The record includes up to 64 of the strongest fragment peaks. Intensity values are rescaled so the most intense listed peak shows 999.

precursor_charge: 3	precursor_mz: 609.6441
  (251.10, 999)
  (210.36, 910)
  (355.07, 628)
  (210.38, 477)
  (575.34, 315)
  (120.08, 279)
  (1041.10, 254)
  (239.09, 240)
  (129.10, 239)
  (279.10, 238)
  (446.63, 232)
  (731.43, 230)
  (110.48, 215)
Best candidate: DYGFLNSDLAGVDLVTK - about even
Measured neutral mass: 1825.910 Da
Identified fragments:
ion	m/z
y5	575.34
y7	731.43
b2	279.10
y1-H2O	129.10
a2	251.10
F immonium	120.08

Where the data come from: Organism: Bacillus subtilis subsp. subtilis str. 168. Recorded for this sample: strain: 168. The proteins underwent trypsin digestion. These spectra were measured on Q Exactive.